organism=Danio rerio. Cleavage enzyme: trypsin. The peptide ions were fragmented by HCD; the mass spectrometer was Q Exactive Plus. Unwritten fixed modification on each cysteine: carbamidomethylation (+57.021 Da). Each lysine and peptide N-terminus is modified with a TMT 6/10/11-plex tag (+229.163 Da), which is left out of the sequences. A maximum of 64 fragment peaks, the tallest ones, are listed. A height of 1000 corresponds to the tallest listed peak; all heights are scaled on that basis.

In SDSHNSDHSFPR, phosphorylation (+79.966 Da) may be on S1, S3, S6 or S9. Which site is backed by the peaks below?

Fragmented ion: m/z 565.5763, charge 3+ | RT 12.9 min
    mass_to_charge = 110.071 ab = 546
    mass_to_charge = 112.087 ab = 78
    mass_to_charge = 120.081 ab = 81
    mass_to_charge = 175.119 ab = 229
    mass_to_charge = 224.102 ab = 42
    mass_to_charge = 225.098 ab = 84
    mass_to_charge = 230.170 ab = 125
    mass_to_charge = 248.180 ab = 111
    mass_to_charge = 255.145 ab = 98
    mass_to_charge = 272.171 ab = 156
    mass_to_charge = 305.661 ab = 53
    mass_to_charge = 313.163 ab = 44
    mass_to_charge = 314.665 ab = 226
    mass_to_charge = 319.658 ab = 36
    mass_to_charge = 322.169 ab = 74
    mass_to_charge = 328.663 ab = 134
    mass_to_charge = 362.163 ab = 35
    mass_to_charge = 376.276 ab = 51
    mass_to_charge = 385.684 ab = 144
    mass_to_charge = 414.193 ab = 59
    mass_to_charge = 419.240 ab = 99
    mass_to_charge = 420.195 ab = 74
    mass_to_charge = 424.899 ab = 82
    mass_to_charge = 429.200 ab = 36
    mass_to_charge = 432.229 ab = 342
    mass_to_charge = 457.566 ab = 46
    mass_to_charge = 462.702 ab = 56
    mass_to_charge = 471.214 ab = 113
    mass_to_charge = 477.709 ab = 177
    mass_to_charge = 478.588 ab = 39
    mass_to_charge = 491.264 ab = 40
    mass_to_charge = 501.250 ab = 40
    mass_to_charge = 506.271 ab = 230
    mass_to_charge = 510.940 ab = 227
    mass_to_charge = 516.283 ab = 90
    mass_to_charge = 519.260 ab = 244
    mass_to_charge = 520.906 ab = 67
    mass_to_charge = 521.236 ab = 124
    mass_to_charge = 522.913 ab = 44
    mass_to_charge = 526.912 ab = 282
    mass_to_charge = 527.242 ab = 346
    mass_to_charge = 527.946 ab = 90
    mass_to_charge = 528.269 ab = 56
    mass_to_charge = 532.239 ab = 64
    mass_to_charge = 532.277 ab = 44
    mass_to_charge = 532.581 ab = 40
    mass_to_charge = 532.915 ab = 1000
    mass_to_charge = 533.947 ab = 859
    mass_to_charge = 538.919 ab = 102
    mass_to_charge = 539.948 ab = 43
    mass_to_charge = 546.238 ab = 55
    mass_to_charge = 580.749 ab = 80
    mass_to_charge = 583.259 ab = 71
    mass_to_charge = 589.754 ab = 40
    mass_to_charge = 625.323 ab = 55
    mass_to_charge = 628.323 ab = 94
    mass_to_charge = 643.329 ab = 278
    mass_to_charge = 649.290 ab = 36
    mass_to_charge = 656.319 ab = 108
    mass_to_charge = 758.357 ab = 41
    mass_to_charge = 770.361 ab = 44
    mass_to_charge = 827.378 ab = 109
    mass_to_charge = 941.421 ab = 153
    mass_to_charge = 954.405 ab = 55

Position of the modification: S6. Written out: SDSHNS(ph)DHSFPR. The assignment to S6 agrees with b4^2+ at 328.663, b5^2+ at 385.684 and b3 at 519.260, while the assignment to S3 does not. The fragment evidence, y5^2+ at 322.169, y4 at 506.271 and y5 at 643.329, agrees with S6 but not with S9. Localization to S6 is in line with b5^2+ at 385.684, b2 at 432.229 and b3 at 519.260; localization to S1 is not.

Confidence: almost certain, 99%
Interpreted peaks:
mz,ion
532.915,p-98^3+
110.071,imm(H)
432.229,b2
643.329,y5
519.260,b3
506.271,y4
175.119,y1
477.709,b7-98^2+
272.171,y2
941.421,y8-98
385.684,b5^2+
328.663,b4^2+
230.170,cleaved tag
471.214,y8-98^2+
827.378,y7-98
656.319,b4
419.240,y3
255.145,y2-17
628.323,a4
225.098,SH internal
120.081,imm(F)
112.087,imm(R-17)
322.169,y5^2+
420.195,b6-98^2+
583.259,y10-98^2+
414.193,y7-98^2+
546.238,b8-98^2+
954.405,b7-98
625.323,y5-18
313.163,y5-18^2+
770.361,b5
758.357,y6
491.264,a3
501.250,b3-18
589.754,b9-98^2+
319.658,b4-18^2+